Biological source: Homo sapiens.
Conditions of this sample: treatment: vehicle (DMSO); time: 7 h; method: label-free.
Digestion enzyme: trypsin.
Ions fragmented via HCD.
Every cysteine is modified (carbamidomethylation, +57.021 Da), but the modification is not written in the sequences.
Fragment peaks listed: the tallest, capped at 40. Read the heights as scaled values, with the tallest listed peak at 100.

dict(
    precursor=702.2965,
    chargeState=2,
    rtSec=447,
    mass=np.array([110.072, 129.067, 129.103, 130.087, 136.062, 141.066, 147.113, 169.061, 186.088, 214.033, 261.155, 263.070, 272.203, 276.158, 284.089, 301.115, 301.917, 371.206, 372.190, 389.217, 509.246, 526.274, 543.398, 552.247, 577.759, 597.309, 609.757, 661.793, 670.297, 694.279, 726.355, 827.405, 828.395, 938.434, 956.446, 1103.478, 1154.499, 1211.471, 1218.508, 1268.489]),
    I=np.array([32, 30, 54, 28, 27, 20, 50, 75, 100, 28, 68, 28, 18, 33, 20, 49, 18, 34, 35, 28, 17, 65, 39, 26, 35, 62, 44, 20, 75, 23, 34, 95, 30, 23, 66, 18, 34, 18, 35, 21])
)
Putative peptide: GQDM[+15.9949]ETEAHQNK
Confidence: high, 99%
Other possibilities: none
Modified residues: oxidation on M4
Mass error: +0.1 ppm
Share of listed intensity explained: 77%
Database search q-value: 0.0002
Protein: Transmembrane emp24 domain-containing protein 2 (TMED2, Q15363)
Residues: 118-129
Organism: Homo sapiens
Observed mass: 1402.578 Da
Residues whose order the peaks leave open: G1-Q2
Marked peaks: b2 = 186.09; y7 = 827.41; p-CH4SO++ = 670.30; b2-NH3 = 169.06; y2 = 261.16; y8 = 956.45; y4 = 526.27; y5 = 597.31; y1-H2O = 129.10; y1 = 147.11; b3 = 301.12; y10++ = 609.76; y3-NH3 = 372.19; y10 = 1218.51; y10-CH4SO++ = 577.76; y6 = 726.36; y3-H2O = 371.21; Imm-H = 110.07; int(DM[+15.9949]) = 263.07; y1-NH3 = 130.09; y3 = 389.22; y9++ = 552.25; y8-H2O = 938.43; b3-NH3 = 284.09; y9 = 1103.48; y4-NH3 = 509.25